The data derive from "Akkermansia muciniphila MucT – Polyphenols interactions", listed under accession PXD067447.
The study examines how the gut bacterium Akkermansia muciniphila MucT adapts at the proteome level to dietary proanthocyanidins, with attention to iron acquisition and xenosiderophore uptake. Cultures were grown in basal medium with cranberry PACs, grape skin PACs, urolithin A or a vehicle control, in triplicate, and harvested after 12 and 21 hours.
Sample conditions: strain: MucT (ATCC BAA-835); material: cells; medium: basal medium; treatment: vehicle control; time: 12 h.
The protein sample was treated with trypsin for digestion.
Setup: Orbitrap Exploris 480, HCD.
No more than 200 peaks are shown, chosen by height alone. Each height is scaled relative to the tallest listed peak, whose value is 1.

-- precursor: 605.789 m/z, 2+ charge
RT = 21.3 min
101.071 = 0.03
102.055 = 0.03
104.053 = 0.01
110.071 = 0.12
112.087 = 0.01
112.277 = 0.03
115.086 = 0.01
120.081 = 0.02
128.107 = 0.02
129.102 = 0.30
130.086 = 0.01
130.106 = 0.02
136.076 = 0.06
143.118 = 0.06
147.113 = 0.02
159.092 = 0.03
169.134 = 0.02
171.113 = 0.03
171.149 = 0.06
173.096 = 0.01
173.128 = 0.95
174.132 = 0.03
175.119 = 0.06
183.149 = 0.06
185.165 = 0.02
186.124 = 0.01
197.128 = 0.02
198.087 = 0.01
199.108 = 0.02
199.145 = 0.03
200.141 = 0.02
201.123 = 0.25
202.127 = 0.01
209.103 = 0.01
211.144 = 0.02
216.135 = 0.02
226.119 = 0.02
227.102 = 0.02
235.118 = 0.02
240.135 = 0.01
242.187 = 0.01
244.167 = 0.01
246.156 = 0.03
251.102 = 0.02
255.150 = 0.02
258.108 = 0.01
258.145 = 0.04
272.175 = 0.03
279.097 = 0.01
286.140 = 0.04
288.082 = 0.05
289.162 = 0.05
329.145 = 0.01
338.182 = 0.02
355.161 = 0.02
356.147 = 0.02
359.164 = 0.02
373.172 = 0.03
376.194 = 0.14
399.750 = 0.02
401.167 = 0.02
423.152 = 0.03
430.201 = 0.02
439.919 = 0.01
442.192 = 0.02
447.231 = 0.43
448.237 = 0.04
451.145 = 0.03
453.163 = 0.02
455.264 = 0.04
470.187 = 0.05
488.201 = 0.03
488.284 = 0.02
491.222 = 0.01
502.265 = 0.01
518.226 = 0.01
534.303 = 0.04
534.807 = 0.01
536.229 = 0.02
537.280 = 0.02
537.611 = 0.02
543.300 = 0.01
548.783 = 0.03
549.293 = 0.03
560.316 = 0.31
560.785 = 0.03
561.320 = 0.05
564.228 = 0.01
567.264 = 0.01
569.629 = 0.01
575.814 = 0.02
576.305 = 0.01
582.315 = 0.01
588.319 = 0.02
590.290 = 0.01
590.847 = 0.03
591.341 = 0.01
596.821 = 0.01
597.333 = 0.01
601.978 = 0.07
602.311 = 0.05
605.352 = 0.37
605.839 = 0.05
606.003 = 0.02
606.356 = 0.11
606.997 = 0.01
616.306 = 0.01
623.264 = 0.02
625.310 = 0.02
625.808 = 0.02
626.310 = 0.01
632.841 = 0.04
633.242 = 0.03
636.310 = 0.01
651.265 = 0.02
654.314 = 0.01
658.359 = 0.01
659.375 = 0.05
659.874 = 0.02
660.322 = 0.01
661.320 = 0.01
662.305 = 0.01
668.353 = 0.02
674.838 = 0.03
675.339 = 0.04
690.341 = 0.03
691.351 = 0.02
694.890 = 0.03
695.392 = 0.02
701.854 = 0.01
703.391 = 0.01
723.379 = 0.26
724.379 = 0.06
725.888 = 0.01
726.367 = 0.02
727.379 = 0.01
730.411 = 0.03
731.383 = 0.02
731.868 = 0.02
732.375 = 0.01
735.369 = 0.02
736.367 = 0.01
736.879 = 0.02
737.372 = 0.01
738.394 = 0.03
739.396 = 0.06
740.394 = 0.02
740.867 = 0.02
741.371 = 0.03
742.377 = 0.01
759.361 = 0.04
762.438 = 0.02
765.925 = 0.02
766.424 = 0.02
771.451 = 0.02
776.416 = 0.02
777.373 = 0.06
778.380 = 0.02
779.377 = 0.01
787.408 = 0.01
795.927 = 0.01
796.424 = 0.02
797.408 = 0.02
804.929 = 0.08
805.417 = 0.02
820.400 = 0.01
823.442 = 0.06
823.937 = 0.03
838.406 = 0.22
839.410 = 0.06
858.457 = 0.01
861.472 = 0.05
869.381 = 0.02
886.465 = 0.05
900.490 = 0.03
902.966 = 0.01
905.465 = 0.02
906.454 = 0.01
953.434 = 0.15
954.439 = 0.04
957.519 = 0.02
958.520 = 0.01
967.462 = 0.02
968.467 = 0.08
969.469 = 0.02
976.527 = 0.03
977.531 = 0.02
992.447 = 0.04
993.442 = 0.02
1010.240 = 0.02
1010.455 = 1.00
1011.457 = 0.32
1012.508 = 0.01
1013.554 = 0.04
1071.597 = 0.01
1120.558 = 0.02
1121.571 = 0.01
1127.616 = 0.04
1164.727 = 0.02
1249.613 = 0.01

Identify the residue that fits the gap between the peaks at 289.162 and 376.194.
Taking the difference yields 87.032, in agreement with serine (S), residue mass 87.032.

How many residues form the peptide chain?
Peptide length = 12 residues.

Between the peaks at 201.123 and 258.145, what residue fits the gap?
A residue mass of 57.021, that of glycine (G), matches the observed gap of 57.022.

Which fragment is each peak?
112.087 imm. R-NH3, 136.076 imm. Y, 143.118 internal LG-CO, 171.113 internal LG, 173.128 a_2, 174.132 a_2 M+1, 175.119 y_1, 201.123 b_2, 202.127 b_2 M+1, 240.135 b_3-H2O, 251.102 internal DY-CO, 258.145 b_3, 279.097 internal DY, 286.140 internal LGD, 288.082 internal GDD, 289.162 y_3, 355.161 b_4-H2O, 359.164 y_4-NH3, 373.172 b_4, 376.194 y_4, 401.167 internal LGDD, 430.201 y_5-NH3, 447.231 y_5, 448.237 y_5 M+1, 451.145 internal GDDY, 470.187 b_5-H2O, 488.201 b_5, 560.316 y_6, 561.320 y_6 M+1, 623.264 a_6, 651.265 b_6, 723.379 y_7, 724.379 y_7 M+1, 820.400 y_8-H2O, 838.406 y_8, 839.410 y_8 M+1, 953.434 y_9, 954.439 y_9 M+1, 992.447 y_10-H2O, 993.442 y_10-H2O M+1, 1010.455 y_10, 1011.457 y_10 M+1

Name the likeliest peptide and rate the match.
SLGDDYIASGGR [confident, 99%]
Likely interfering peptide: VVVSKDETVIVEGSAKSSDIEAR/4 at m/z 605.32, with 199.145 b_2, 246.156 y_2, 488.284 y_4, 690.341 y_6, 777.373 y_7, 858.457 b_8, 905.465 y_8, 1120.558 y_11